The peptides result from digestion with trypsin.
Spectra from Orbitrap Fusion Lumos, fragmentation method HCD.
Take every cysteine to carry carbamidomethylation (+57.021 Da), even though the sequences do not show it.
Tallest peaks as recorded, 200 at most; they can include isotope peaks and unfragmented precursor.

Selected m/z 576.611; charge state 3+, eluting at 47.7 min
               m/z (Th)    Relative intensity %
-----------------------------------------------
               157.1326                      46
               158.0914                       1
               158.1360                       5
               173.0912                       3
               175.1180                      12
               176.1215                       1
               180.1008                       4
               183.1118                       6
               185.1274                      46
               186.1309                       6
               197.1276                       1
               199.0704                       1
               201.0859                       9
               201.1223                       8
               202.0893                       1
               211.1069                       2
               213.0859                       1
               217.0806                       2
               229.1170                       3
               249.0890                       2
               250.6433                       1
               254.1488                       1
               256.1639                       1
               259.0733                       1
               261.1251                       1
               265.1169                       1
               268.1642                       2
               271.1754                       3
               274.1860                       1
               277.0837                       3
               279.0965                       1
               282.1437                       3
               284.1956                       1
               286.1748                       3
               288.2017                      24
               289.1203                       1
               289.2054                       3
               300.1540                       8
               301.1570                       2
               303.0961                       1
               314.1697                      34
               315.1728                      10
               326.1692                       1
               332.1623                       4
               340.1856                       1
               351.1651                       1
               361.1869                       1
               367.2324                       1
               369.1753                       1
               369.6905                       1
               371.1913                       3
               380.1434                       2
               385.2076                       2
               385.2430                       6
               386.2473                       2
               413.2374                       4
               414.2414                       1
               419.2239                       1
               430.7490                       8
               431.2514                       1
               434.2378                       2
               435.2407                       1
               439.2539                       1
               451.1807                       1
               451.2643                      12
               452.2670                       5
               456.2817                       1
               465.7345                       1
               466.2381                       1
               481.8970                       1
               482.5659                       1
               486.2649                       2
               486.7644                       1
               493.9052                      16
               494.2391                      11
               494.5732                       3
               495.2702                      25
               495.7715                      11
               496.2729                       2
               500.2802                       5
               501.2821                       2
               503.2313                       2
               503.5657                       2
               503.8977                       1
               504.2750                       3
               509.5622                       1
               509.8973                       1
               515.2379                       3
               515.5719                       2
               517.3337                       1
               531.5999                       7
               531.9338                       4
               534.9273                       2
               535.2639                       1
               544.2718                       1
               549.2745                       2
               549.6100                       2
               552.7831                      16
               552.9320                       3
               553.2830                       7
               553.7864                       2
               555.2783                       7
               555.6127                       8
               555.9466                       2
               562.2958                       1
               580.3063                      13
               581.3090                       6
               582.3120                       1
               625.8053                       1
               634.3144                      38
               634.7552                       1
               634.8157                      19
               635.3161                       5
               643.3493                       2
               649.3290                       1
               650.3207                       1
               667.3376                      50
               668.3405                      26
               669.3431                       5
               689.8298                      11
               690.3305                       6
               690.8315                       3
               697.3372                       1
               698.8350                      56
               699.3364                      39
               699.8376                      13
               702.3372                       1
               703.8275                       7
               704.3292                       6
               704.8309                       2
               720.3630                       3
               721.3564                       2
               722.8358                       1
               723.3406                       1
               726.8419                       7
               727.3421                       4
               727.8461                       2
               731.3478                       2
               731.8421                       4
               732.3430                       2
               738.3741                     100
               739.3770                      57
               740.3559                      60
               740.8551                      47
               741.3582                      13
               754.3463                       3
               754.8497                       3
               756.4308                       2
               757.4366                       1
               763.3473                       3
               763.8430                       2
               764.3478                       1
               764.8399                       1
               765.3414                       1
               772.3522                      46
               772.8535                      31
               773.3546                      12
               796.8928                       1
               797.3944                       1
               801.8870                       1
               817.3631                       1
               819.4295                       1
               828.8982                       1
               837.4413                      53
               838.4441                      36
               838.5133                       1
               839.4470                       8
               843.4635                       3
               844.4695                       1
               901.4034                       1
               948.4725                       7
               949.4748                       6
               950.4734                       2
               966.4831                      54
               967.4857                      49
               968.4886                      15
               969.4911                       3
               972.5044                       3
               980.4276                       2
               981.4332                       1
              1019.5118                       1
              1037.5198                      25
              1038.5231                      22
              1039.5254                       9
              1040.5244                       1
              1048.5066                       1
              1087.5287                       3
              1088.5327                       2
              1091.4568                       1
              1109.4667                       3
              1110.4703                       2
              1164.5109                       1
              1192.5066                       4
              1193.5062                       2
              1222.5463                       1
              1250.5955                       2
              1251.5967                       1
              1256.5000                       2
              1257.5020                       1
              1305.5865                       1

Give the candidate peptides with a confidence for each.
{"ALM(ox)EYDESLRSELR": "99%"}

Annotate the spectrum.
740.36 y12-CH4SO 2+
698.84 y11 2+
740.86 y12-CH4SO 2+ M+1
157.13 a2
185.13 b2
772.35 y12 2+
699.34 y11 2+ M+1
634.31 y10 2+
772.85 y12 2+ M+1
495.27 y8 2+
288.20 y2
634.82 y10 2+ M+1
552.78 y9 2+
741.36 y12-CH4SO 2+ M+2
699.84 y11 2+ M+2
175.12 y1
773.35 y12 2+ M+2
689.83 y11-H2O 2+
495.77 y8 2+ M+1
555.61 prec-CH4SO 3+ M+1
430.75 y7 2+
555.28 prec-CH4SO 3+
553.28 y9 2+ M+1
690.33 y11-H2O 2+ M+1
186.13 b2 M+1
635.32 y10 2+ M+2
158.14 a2 M+1
332.16 b3
1087.53 y9-NH3
763.35 y12-H2O 2+
504.28 y4
271.18 y2-NH3
843.46 y7-NH3
289.21 y2 M+1
552.93 y13 3+
972.50 y8-NH3
515.24 y12 3+
690.83 y11-H2O 2+ M+2
763.84 y12-H2O 2+ M+1
486.26 y4-H2O
756.43 y6-NH3
1088.53 y9-NH3 M+1
268.16 b3-CH4SO
496.27 y8 2+ M+2
553.79 y9 2+ M+2
1250.60 y10-NH3
555.95 prec-CH4SO 3+ M+2
643.35 y5-NH3
515.57 y12 3+ M+1
625.81 y10-NH3 2+
431.25 y7 2+ M+1
1251.60 y10-NH3 M+1
797.39 y13-CH4SO 2+ M+1
764.35 y12-H2O 2+ M+2
828.90 y13 2+
844.47 y7-NH3 M+1
176.12 y1 M+1
158.09 y1-NH3
544.27 y9-NH3 2+
757.44 y6-NH3 M+1
796.89 y13-CH4SO 2+